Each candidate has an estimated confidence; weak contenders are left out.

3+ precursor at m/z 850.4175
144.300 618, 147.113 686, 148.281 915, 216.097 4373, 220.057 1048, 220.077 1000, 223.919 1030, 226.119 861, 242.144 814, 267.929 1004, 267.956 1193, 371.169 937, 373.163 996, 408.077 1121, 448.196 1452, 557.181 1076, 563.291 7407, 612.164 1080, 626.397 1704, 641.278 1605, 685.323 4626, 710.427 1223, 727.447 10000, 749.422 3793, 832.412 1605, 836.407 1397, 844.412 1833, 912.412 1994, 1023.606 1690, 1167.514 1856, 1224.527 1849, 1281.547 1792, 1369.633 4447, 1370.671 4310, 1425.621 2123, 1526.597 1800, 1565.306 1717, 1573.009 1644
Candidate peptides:
  (+43.01)-RVTLLTPAGATGSGGGTSGDSSKGEDK - 90%
Molecular formula: C102H173N33O43; Precursor error: -2.3 ppm; Intensity explained: 41%; Protein's organism: Homo sapiens; Observed mass: 2548.231 Da
Fragment ions: 147.11 = y1; 216.10 = internal GGT; 226.12 = internal PAG; 448.20 = y4; 626.40 = b5; 641.28 = y14^2+; 710.43 = b6-NH3; 727.45 = b6; 844.41 = p-H2O^3+; 1023.61 = b10; 1167.51 = y12; 1224.53 = y13; 1281.55 = y14; 1425.62 = y16

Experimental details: Sample species: Homo sapiens. The sample: strain: NB4; material: cells; medium: RPMI-1640; method: label-free nanoLC-MS/MS, Q Exactive, Top10 HCD. Proteins were subjected to digestion with trypsin. Acquired with HCD fragmentation.